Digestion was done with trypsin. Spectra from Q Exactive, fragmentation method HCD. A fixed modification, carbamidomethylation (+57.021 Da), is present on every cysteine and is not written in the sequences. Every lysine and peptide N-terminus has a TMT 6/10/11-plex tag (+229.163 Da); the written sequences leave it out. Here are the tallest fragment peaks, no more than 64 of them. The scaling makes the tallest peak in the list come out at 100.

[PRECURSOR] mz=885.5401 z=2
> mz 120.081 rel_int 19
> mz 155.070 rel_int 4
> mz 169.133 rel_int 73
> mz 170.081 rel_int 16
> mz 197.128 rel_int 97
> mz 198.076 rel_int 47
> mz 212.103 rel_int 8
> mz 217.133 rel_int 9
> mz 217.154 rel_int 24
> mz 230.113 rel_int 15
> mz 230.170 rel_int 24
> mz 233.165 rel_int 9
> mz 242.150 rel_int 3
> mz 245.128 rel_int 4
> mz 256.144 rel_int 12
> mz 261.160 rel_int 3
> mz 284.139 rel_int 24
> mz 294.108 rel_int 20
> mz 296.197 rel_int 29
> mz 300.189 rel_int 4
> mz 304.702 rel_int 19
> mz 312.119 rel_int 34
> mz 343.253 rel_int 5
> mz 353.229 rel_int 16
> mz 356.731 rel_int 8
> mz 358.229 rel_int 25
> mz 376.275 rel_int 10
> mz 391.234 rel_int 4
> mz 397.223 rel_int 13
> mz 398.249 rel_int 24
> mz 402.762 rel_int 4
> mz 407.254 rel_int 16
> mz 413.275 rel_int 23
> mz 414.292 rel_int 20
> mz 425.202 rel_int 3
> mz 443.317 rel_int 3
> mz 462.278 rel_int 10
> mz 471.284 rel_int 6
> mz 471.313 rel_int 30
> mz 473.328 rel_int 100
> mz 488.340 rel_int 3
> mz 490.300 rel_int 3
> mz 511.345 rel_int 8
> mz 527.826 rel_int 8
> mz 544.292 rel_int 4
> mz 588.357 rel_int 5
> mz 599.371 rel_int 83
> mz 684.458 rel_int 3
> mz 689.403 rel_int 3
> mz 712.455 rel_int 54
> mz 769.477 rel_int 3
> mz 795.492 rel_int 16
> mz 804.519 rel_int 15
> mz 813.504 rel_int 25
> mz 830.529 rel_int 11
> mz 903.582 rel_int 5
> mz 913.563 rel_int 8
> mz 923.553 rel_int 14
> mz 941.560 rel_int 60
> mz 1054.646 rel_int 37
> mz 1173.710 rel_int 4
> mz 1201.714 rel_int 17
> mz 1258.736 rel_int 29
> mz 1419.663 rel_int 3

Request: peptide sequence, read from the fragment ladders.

Precursor m/z = 885.5401, charge = 2+, neutral mass = 1769.066 Da.

b ions, from the N-terminus, starting at a proton (1.007):
b1 358.229: +357.222 = Q with the terminal +229.16
b2 471.313: +113.084 = L/I
b3 599.371: +128.058 = Q
b4 712.455: +113.084 = L/I
b5 813.504: +101.049 = T
b6 941.560: +128.056 = Q
b7 1054.646: +113.086 = L/I
b8 1201.714: +147.068 = F
b9 1258.736: +57.022 = G
Whole peptide (MH+, less water) minus the last b ion: 493.33 = a gap of unknown composition

What the steps support is QLQLTQLFG<493.33>; they leave the rest open. Each L may be isoleucine.

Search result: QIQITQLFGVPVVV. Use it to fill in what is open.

493.33: VPVVV, 493.326 by calculation
Its calculated mass is 1769.065 Da, and the precursor gives 1769.066.

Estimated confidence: secure, 99%
Fragment matches: 217.154 (y2); 413.275 (y4); 358.229 (b1); 471.313 (b2); 599.371 (b3); 712.455 (b4); 813.504 (b5); 941.560 (b6); 1054.646 (b7); 1201.714 (b8); 1258.736 (b9); 795.492 (b5-H2O); 923.553 (b6-H2O); 443.317 (a2); 684.458 (a4); 913.563 (a6); 296.197 (int. VPV); 120.081 (Imm-F); 230.170 (intact tag)